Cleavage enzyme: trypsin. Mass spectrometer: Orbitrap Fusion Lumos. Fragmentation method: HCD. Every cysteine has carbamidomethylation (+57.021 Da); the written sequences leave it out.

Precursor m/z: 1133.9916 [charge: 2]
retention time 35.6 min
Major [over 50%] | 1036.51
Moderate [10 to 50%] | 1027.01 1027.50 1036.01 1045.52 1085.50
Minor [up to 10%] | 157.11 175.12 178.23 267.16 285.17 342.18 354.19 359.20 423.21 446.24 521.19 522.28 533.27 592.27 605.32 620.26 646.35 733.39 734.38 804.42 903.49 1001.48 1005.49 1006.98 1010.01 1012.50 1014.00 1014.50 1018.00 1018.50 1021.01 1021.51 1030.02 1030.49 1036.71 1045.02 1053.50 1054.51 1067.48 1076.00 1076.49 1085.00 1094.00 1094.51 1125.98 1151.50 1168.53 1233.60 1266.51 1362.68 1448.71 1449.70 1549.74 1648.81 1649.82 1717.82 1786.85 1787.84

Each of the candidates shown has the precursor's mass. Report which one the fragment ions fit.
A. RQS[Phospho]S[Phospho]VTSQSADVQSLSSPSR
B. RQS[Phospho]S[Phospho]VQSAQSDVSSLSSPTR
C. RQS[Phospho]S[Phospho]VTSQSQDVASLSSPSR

C
Matching the b and y ions to the spectrum gives 11 for A, 4 for B and 14 for C.

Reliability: 0.99
Peak assignments:
1085.50 precursor-H3PO4(2+) isotope
903.49 y9
1085.00 precursor-H3PO4(2+)
285.17 b2
354.19 b3-H3PO4
1018.50 y10
1549.74 y15
620.26 b5-H3PO4
804.42 y8
342.18 y3-NH3
359.20 y3
1449.70 y14 isotope
1233.60 y12
1448.71 y14
446.24 y4
733.39 y7
533.27 y5
175.12 y1
1649.82 y16 isotope
1717.82 y17-H3PO4
1648.81 y16
1266.51 b11-H3PO4
1151.50 b10-H3PO4
646.35 y6
157.11 y1-H2O
1001.48 y10-NH3
521.19 b4-H3PO4
267.16 b2-H2O